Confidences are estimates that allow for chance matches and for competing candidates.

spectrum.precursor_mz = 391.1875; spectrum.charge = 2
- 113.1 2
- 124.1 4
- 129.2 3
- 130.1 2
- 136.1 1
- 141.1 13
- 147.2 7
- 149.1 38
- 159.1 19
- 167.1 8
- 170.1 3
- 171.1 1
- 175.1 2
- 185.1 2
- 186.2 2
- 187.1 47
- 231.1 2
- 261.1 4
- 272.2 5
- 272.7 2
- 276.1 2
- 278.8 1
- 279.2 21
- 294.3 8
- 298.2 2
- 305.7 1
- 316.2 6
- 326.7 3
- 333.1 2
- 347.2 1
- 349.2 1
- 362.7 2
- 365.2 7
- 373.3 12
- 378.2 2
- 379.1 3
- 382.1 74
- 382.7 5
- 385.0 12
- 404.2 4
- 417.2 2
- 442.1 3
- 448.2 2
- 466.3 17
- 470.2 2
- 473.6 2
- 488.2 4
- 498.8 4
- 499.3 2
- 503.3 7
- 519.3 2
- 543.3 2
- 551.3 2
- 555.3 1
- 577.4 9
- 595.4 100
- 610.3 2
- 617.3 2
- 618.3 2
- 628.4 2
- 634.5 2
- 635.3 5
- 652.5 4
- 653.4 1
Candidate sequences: {"GEETAFK": "99%"}
Molecular formula: C34H52N8O13
Precursor mass error: -6.3 ppm
Matched intensity: 60%
Bonds covered: 5 of 6
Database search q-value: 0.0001
Measured neutral mass: 780.360 Da
Order not shown by the fragments: G1-E2
Fragment ions:
- 113.1 2 = unknown
- 124.1 4 = unknown
- 129.2 3 = y1-H2O
- 130.1 2 = unknown
- 136.1 1 = unknown
- 141.1 13 = unknown
- 147.2 7 = y1
- 149.1 38 = unknown
- 159.1 19 = a2
- 167.1 8 = unknown
- 170.1 3 = unknown
- 171.1 1 = unknown
- 175.1 2 = unknown
- 185.1 2 = unknown
- 186.2 2 = unknown
- 187.1 47 = b2
- 231.1 2 = unknown
- 261.1 4 = unknown
- 272.2 5 = unknown
- 272.7 2 = unknown
- 276.1 2 = unknown
- 278.8 1 = unknown
- 279.2 21 = unknown
- 294.3 8 = y2
- 298.2 2 = unknown
- 305.7 1 = unknown
- 316.2 6 = b3
- 326.7 3 = unknown
- 333.1 2 = unknown
- 347.2 1 = unknown
- 349.2 1 = unknown
- 362.7 2 = unknown
- 365.2 7 = y3
- 373.3 12 = unknown
- 378.2 2 = unknown
- 379.1 3 = unknown
- 382.1 74 = prec-H2O²⁺
- 382.7 5 = unknown
- 385.0 12 = unknown
- 404.2 4 = unknown
- 417.2 2 = b4
- 442.1 3 = unknown
- 448.2 2 = y4-H2O
- 466.3 17 = y4
- 470.2 2 = unknown
- 473.6 2 = unknown
- 488.2 4 = b5
- 498.8 4 = unknown
- 499.3 2 = unknown
- 503.3 7 = unknown
- 519.3 2 = unknown
- 543.3 2 = unknown
- 551.3 2 = unknown
- 555.3 1 = unknown
- 577.4 9 = y5-H2O
- 595.4 100 = y5
- 610.3 2 = unknown
- 617.3 2 = b6-H2O
- 618.3 2 = unknown
- 628.4 2 = unknown
- 634.5 2 = unknown
- 635.3 5 = b6
- 652.5 4 = unknown
- 653.4 1 = unknown

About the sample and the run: The biological material was derived from Prymnesium parvum. Sample conditions: strain: 12B1; material: lyophilized cell pellet; extract: tryptic peptides (urea/SDS lysate). For digestion, trypsin was used. Mass spectrometer: Orbitrap Fusion. Fragmentation method: CID. Low-resolution MS/MS; allow 0.5 m/z on fragment masses.